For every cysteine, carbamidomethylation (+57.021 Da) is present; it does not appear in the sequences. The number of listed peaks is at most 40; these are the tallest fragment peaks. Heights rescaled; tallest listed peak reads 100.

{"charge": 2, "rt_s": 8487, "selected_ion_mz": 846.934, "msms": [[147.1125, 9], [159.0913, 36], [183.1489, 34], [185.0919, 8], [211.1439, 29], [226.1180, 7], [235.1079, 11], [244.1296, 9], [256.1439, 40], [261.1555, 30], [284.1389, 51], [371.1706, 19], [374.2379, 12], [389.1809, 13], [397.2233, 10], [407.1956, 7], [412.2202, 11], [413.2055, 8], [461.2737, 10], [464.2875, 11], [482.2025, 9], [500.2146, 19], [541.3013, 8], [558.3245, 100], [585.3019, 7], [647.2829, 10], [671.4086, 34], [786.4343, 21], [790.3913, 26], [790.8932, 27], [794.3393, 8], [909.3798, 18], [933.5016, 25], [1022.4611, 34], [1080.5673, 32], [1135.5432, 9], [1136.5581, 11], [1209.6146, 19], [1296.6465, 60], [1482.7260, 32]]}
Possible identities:
#1 IPWSEFFDLPSLNK	0.99
Calculated monoisotopic mass: 1691.8559 Da | Precursor neutral mass: 1691.853 Da | Order not shown by the fragments: none
Peak assignments: 147.11 y1, 159.09 imm(W), 183.15 a2, 185.09 int. PS, 211.14 b2, 244.13 y2-NH3, 256.14 int. PW-CO, 261.16 y2, 284.14 int. PW, 371.17 int. PWS, 374.24 y3, 397.22 b3, 412.22 int. PSLN, 413.21 int. DLPS, 461.27 y4, 500.21 int. PWSE, 541.30 y5-NH3, 558.32 y5, 647.28 int. PWSEF, 671.41 y6, 786.43 y7, 790.39 y13²⁺, 790.89 y13²⁺ iso1, 933.50 y8, 1022.46 b8, 1080.57 y9, 1135.54 b9, 1209.61 y10, 1296.65 y11, 1482.73 y12

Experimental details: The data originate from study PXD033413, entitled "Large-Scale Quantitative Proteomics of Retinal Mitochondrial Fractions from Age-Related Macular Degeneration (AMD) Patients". Sample organism: Homo sapiens. Conditions of this sample: material: retinal pigment epithelium, organelle-enriched fraction; clinical group: early AMD (Minnesota Grading System stage 2). Cleavage enzyme: trypsin. MS instrument: Orbitrap Fusion Lumos.